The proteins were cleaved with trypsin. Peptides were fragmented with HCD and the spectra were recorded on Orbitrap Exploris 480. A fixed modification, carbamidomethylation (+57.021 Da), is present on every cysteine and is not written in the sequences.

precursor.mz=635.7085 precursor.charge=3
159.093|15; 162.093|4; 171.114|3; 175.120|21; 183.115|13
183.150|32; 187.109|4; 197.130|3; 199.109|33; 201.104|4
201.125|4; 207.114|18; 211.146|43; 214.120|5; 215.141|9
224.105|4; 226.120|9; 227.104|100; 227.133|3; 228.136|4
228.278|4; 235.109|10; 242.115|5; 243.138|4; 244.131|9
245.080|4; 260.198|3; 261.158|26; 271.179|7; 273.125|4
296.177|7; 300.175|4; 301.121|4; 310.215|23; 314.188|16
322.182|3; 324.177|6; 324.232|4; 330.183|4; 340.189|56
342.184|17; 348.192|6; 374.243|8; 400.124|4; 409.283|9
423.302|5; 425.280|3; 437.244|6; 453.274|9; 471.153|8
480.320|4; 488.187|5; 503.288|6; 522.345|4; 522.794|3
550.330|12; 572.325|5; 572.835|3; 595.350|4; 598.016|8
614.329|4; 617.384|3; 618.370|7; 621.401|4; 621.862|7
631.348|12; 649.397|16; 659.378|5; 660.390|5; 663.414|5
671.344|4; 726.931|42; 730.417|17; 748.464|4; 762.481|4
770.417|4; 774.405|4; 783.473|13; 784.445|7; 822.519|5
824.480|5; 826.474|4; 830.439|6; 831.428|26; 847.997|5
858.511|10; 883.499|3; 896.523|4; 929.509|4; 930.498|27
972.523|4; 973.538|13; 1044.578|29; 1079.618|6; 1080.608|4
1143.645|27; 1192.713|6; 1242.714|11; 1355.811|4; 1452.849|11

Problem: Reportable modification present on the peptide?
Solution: None to report.

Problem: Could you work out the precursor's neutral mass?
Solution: From (m/z − 1.00728) × 3 we get 1904.104 Da.

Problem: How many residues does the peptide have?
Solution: Its length is 17 residues.

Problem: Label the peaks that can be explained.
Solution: y2 = 261.158 | y3 = 374.243 | y4 = 503.288 | y5 = 631.348 | y6 = 730.417 | y7 = 858.511 | y8 = 973.538 | y9 = 1044.578 | y9(2+) = 522.794 | y10 = 1143.645 | y10(2+) = 572.325 | y11 = 1242.714 | y11(2+) = 621.862 | y12 = 1355.811 | y13 = 1452.849 | y13(2+) = 726.931 | y14(2+) = 783.473 | y15(2+) = 847.997 | y16(2+) = 896.523 | y16(3+) = 598.016 | b2 = 211.146 | b3 = 340.189 | b4 = 453.274 | b5 = 550.330 | b6 = 663.414 | b7 = 762.481 | y2-NH3 = 244.131 | y4-H2O(2+) = 243.138 | b3-H2O = 322.182 | a2 = 183.150 | a4 = 425.280 | int(VA) = 171.114 | int(PE-CO) = 199.109 | int(PE) = 227.104 | int(VQ) = 228.136 | int(PLV) = 310.215 | int(LPL) = 324.232 | int(PLVV) = 409.283 | int(LPLV) = 423.302 | int(PELP) = 437.244 | int(PLVVA) = 480.320 | int(PLVVAD) = 595.350 | int(PELPLV) = 649.397

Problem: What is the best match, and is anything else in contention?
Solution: IPELPLVVADKVQEINK - very high, 99%